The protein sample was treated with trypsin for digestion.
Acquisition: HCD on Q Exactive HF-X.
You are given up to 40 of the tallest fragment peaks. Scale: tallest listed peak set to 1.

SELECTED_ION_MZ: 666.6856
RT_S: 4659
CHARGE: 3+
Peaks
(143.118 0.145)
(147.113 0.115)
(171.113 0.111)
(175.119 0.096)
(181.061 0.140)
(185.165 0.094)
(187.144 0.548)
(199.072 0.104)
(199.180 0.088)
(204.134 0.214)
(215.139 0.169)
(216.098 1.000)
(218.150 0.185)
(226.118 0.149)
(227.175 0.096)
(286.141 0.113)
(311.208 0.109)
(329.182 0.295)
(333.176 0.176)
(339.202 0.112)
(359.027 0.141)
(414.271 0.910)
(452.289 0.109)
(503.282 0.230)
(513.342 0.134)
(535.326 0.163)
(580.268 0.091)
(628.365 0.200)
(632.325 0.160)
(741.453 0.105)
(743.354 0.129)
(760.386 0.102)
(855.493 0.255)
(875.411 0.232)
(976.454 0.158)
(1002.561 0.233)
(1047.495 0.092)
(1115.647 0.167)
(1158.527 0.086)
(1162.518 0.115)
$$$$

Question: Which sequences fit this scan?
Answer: TIGPALIGLDATDQEGIDAK (0.99)

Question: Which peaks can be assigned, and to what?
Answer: 147.113 is y1; 187.144 is a2; 215.139 is b2; 218.150 is y2; 226.118 is GPA internal; 286.141 is GLD internal; 333.176 is y3; 339.202 is IGPA internal; 452.289 is PALIG internal; 503.282 is y5; 535.326 is b6-H2O; 632.325 is y6; 743.354 is y7-NH3; 760.386 is y7; 875.411 is y8; 976.454 is y9; 1047.495 is y10; 1162.518 is y11
Probable second peptide in the scan: SQLFNIDVPIGK [z=2] - 204.134 is y2; 216.098 is b2; 329.182 is b3; 414.271 is y4; 513.342 is y5; 628.365 is y6; 741.453 is y7; 855.493 is y8; 1002.561 is y9; 1115.647 is y10